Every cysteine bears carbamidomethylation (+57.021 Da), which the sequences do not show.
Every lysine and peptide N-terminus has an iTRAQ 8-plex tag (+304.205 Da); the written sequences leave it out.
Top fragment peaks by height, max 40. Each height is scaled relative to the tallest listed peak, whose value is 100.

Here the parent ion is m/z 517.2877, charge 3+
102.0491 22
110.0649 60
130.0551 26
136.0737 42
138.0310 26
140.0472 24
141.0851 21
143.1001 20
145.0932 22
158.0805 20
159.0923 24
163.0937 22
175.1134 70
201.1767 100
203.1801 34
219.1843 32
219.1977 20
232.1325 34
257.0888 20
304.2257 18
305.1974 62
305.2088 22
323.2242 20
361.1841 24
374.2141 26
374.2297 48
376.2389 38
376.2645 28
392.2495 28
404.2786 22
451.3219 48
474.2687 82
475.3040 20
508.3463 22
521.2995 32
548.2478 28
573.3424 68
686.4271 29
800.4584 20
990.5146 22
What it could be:
- SEQTNLVLEGR, 99%
Molecular formula: C58[13C]7H112N19[15N]O23
Precursor error: -0.1 ppm
Intensity explained: 21%
Bond coverage: 7 of 10
Protein's organism: Arachis hypogaea
Measured neutral mass: 1548.841 Da
Explained peaks: 361.1841: y3; 392.2495: b1; 474.2687: y4; 521.2995: b2; 573.3424: y5; 686.4271: y6; 800.4584: y7

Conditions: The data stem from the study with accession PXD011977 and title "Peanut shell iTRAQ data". The sample was sourced from Arachis hypogaea. Conditions of this sample: run type: fraction series; material: shell; extract: high-pH reversed-phase peptide fraction; itraq channels: mixed treatment conditions. Cleavage enzyme: trypsin. The peptides were measured on TripleTOF 5600.